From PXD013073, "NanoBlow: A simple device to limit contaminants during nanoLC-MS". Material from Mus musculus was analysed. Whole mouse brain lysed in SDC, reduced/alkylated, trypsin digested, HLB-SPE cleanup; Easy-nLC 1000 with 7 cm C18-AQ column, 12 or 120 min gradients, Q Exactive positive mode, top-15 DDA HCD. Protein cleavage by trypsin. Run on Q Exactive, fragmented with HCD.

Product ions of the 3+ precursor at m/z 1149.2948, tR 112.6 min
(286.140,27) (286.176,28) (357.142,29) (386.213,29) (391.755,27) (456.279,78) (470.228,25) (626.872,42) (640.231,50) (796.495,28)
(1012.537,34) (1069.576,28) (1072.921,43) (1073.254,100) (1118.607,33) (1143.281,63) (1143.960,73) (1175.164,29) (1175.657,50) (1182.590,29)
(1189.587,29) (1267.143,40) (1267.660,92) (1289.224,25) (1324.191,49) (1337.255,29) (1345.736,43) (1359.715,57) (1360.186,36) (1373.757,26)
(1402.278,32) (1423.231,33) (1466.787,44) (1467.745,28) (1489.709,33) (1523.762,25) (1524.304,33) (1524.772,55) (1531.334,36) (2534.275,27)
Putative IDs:
1. IDGVEQLNNILVIGMTNRPDLIDEALLRPGR at M+1 [tentative, 45%]
2. IDGVEQ(+0.98)LNNILVIGMTNRPDLIDEALLRPGR [tentative, 40%]
Deamidation and a 13C precursor both add about 1 Da.
Organism: Mus musculus | Observed mass: 3444.863 Da (M+1 peak)
Peak annotations, taking the likeliest candidate:
b3	286.140
y7(2+)	391.755
y8(2+)	456.279
y11(2+)	626.872
y18(2+)	1012.537
y29(3+)	1072.921
y29(3+) 13C	1073.254
y20(2+)	1118.607
precursor-NH3(3+)	1143.281
y21(2+)	1175.164
y21(2+) 13C	1175.657
b23(2+)	1267.660
y24-NH3(2+)	1337.255
y24(2+)	1345.736
y25(2+)	1402.278